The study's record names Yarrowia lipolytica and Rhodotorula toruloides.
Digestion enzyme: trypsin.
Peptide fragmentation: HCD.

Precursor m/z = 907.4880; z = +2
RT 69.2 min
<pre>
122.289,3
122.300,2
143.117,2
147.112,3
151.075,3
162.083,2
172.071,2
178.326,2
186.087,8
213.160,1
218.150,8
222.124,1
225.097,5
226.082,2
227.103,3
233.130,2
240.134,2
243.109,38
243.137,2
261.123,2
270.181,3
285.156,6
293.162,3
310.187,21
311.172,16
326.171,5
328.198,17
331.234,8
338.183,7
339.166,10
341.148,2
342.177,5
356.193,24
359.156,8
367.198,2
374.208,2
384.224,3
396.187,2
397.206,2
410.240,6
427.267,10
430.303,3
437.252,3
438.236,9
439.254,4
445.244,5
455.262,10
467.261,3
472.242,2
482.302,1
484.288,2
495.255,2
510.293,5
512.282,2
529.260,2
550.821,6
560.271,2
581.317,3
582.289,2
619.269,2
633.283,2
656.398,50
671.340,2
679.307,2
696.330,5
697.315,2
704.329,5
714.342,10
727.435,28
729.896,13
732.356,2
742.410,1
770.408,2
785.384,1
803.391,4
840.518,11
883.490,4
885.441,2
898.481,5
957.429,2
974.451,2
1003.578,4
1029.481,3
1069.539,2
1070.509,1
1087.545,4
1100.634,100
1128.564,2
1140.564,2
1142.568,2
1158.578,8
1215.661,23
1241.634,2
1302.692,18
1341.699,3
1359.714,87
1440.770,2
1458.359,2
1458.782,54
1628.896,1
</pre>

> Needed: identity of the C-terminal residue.
Lysine (K).

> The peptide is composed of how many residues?
Residues: 18.

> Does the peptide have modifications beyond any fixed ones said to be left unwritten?
Negative.

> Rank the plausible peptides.
ANGIVGSDPYLAPEVIAK (prob. 98%)

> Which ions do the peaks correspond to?
147.11	y1
218.15	y2
331.23	y3
430.30	y4
656.40	y6
727.44	y7
840.52	y8
1003.58	y9
1100.63	y10
550.82	y10^2+
1215.66	y11
1302.69	y12
1359.71	y13
1458.78	y14
729.90	y14^2+
1628.90	y16
186.09	b2
243.11	b3
356.19	b4
455.26	b5
512.28	b6
714.34	b8
974.45	b10
1087.55	b11
1158.58	b12
1341.70	y13-H2O
1440.77	y14-H2O
225.10	b3-H2O
226.08	b3-NH3
338.18	b4-H2O
339.17	b4-NH3
437.25	b5-H2O
438.24	b5-NH3
495.26	b6-NH3
582.29	b7-NH3
696.33	b8-H2O
697.32	b8-NH3
957.43	b10-NH3
1069.54	b11-H2O
1070.51	b11-NH3
1140.56	b12-H2O
328.20	a4
427.27	a5
484.29	a6
898.48	precursor-H2O^2+
172.07	int. NG
213.16	int. IV
227.10	int. PE
233.13	int. PY-CO
261.12	int. PY
270.18	int. GIV
285.16	int. NGI
326.17	int. PEV
359.16	int. VGSD
374.21	int. PYL
384.22	int. NGIV
397.21	int. APEV
439.25	int. PEVI
445.24	int. PYLA
510.29	int. PEVIA
671.34	int. PYLAPE

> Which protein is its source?
non-specific serine/threonine protein kinase (Rt10032_c03g1670, A0A511KB97, Rhodotorula toruloides), residues 541 to 558 (shared; other genes: 3).

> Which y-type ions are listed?
y1, y2, y3, y4, y6, y7, y8, y9, y10, y11, y12, y13, y14 and y16.

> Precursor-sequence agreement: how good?
theoretical_mz=907.4884; error=-0.4 ppm.

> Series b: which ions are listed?
b2, b3, b4, b5, b6, b8, b10, b11 and b12.